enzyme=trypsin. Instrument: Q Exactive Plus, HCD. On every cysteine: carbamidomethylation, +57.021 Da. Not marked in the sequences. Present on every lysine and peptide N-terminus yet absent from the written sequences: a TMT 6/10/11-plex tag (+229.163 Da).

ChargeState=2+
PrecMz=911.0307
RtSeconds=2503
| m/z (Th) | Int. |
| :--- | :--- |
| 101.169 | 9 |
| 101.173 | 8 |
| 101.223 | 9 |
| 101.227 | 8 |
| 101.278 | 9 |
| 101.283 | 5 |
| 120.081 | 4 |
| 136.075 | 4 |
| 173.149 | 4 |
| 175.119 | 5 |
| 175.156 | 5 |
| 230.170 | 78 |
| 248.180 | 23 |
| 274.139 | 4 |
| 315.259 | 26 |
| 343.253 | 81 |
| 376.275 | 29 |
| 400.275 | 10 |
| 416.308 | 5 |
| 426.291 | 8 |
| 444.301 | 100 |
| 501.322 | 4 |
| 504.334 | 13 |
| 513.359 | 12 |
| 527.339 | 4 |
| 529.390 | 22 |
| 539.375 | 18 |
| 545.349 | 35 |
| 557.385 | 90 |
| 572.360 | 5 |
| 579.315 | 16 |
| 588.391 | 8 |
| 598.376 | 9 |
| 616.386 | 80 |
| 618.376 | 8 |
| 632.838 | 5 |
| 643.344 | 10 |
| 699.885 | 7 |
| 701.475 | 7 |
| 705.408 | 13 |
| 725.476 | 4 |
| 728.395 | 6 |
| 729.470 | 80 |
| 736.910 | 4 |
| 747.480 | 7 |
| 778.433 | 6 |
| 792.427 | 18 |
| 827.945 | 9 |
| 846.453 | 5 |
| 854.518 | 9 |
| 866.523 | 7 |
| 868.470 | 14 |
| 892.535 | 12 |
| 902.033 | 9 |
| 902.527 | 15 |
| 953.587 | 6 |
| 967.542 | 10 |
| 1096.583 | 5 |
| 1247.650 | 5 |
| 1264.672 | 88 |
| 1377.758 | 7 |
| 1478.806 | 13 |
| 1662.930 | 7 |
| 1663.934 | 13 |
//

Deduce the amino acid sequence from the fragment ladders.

The precursor sits at m/z 911.0307 with charge 2+, so the neutral mass is 1820.047 Da.

y series read C-terminus first; origin at water plus a proton (19.018):
y1 376.275: +357.257 = K(+229.16)
y2 504.334: +128.059 = Q
y3 618.376: +114.042 = N
y4 705.408: +87.032 = S
y5 868.470: +163.062 = Y
y6 967.542: +99.072 = V
y7 1096.583: +129.041 = E
y9 1264.672: +168.089 = a gap that fits A + P (order open)
y10 1377.758: +113.086 = L/I
y11 1478.806: +101.048 = T
MH+ - last y ion: 342.25 = L/I with the terminal +229.16

Take a proton (1.007) as the start and read the b series from the N-terminus:
b1 343.253: +342.246 = L/I with the terminal +229.16
b2 444.301: +101.048 = T
b3 557.385: +113.084 = L/I
b5 725.476: +168.091 = a gap that fits A + P (order open)
b6 854.518: +129.042 = E
b7 953.587: +99.069 = V

That gives LTL<168.091>EVYSNQK; these steps do not settle the rest. L is written for L/I.

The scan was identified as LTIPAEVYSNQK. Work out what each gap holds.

The gap of 168.091 is PA, calculated 168.090.
Its calculated mass is 1820.045 Da, and the precursor gives 1820.047.

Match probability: 99%
Ion assignments: immonium Y = 136.075 | cleaved tag = 230.170 | a1 = 315.259 | b1 = 343.253 | y1 = 376.275 | a2 = 416.308 | b2-H2O = 426.291 | b2 = 444.301 | y2 = 504.334 | a3 = 529.390 | b3-H2O = 539.375 | b3 = 557.385 | y3 = 618.376 | y9(2+) = 632.838 | y4 = 705.408 | b5 = 725.476 | b6 = 854.518 | y5 = 868.470 | b7 = 953.587 | y6 = 967.542 | y7 = 1096.583 | y9-NH3 = 1247.650 | y9 = 1264.672 | y10 = 1377.758 | y11 = 1478.806